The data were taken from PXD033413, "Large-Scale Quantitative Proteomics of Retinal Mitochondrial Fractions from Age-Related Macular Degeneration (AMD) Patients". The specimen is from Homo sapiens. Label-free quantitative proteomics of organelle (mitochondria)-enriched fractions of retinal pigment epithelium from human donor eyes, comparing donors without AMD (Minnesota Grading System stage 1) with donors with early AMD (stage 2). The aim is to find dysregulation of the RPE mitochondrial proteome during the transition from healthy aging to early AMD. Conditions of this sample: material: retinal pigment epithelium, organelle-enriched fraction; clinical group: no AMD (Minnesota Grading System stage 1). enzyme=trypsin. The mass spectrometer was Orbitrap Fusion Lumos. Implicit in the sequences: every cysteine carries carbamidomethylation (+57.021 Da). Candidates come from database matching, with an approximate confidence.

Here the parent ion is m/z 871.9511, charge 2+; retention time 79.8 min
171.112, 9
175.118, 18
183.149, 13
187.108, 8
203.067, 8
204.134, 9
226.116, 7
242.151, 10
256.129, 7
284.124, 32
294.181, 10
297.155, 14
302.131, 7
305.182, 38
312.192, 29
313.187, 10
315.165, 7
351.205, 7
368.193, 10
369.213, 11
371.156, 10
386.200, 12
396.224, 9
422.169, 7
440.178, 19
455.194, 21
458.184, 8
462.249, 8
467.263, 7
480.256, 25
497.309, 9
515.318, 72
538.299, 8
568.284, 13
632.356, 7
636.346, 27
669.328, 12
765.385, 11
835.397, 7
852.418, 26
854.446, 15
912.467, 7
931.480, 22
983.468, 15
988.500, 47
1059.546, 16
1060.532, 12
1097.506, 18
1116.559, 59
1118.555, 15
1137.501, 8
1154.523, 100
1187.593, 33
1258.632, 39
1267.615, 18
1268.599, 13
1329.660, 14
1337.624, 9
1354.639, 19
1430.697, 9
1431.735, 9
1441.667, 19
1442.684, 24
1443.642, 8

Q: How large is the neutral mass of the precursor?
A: 1741.888 Da. Working: subtract the proton mass 1.00728 from the m/z, then multiply by 2.

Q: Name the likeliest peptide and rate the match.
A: VAAATAAAGAGPAMAVWTR
Est. probability: 99%
Alternative assignments: none close

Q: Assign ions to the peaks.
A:
| m/z | ion |
|---|---|
| 171.112 | b2 |
| 175.118 | y1 |
| 226.116 | internal AGP |
| 242.151 | b3 |
| 297.155 | internal AGPA |
| 313.187 | b4 |
| 315.165 | internal AAAT |
| 396.224 | b5-H2O |
| 462.249 | y3 |
| 467.263 | b6-H2O |
| 538.299 | b7-H2O |
| 632.356 | y5 |
| 931.480 | y8 |
| 988.500 | y9 |
| 1059.546 | y10 |
| 1116.559 | y11 |
| 1187.593 | y12 |
| 1258.632 | y13 |
| 1329.660 | y14 |
| 1430.697 | y15 |